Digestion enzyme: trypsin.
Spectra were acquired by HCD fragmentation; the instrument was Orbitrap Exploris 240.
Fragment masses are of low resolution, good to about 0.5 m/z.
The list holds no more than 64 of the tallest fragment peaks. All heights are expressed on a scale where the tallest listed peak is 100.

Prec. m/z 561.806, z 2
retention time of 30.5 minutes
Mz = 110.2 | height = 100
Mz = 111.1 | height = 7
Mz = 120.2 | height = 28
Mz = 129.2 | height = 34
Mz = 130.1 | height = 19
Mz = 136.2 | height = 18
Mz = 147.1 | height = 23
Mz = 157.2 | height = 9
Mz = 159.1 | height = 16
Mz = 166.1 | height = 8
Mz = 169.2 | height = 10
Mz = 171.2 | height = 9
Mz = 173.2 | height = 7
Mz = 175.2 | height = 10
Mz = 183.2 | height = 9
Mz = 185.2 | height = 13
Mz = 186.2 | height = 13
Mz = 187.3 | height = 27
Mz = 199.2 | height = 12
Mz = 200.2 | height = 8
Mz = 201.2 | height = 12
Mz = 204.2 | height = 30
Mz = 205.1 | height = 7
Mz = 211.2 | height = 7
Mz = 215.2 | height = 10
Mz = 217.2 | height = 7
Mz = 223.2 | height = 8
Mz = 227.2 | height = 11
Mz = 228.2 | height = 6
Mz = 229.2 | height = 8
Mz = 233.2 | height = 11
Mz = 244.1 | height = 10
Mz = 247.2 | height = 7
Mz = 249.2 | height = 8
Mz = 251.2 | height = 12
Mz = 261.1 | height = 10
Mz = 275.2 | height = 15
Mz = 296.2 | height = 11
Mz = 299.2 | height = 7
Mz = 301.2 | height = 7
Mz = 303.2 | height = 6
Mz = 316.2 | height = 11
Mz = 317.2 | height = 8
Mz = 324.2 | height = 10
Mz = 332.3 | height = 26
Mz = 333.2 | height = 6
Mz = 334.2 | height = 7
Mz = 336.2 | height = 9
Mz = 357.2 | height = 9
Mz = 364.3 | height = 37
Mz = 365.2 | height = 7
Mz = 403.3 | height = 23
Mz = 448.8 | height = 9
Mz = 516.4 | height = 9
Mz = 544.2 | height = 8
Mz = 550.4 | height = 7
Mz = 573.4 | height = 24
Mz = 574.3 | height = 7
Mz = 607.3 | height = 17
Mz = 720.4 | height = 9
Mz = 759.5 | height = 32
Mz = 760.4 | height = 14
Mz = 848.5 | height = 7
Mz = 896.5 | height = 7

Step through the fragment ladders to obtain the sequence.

Precursor neutral mass is 1121.597 Da (m/z 561.806, charge state 2+).

y series, reading in from the C-terminus, initial value water plus a proton (19.018):
y1 147.1: +128.1 = K/Q
y2 204.2: +57.1 = G
y3 275.2: +71.0 = A
y4 332.3: +57.1 = G
y5 403.3: +71.0 = A
y6 516.4: +113.1 = L/I
y7 573.4: +57.0 = G
y8 759.5: +186.1 = W
y9 896.5: +137.0 = H
Spacing between the final y ion and MH+: 226.1 = tentatively E + P, or L/I + L/I, order unknown

From a start of one proton (1.007), the b ions read from the N-terminal end:
b2 227.2: +226.2 = tentatively E + P, or L/I + L/I, order unknown
b3 364.3: +137.1 = H
b4 550.4: +186.1 = W
b5 607.3: +56.9 = G
b6 720.4: +113.1 = L/I
b 848.5: +128.1 = tentatively K/Q, or A + G, order unknown
From the last b ion up to MH+ less water: 256.1 = a gap consistent with K/Q + K/Q

These singly charged ions give only part of the sequence: [226.2]HWGLAGAG(K/Q). Mass does not tell L from I, so L stands for either.

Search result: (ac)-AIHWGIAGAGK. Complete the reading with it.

226.2: (ac)-AI, 226.132 by calculation
Total: 1121.598 Da calculated, 1121.597 Da from the precursor.

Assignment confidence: 0.99
Peaks accounted for: 110.2 [immonium H], 129.2 [y1-H2O], 147.1 [y1], 159.1 [immonium W], 186.2 [y2-H2O], 199.2 [a2], 204.2 [y2], 227.2 [b2], 275.2 [y3], 332.3 [y4], 336.2 [a3], 364.3 [b3], 365.2 [b3 M+1], 403.3 [y5], 448.8 [y9²⁺], 516.4 [y6], 550.4 [b4], 573.4 [y7], 574.3 [y7 M+1], 607.3 [b5], 720.4 [b6], 759.5 [y8], 760.4 [y8 M+1], 848.5 [b8], 896.5 [y9]